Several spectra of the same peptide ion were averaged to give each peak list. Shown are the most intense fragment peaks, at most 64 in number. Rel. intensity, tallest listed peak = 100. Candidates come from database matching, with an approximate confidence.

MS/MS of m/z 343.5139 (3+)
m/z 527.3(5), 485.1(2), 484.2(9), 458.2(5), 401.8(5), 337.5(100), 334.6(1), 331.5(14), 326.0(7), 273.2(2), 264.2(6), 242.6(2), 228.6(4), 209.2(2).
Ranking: {"AHFGAPSSVR": "90%"}
PTMs: none | Protein match: Large ribosomal subunit protein uL24 (rpl26, P78946) | Protein positions: 17-26
Assignments:
| m/z | ion |
|---|---|
| 209.2 | b2 |
| 264.2 | y5-H2O^2 |
| 401.8 | y8-H2O^2 |
| 484.2 | b5 |
| 485.1 | b5 M+1 |
| 527.3 | y5-H2O |

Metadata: The sample analysed here came from Schizosaccharomyces pombe. The fragmentation method was CID. Fragments were measured at unit resolution, so match them within 0.5 m/z.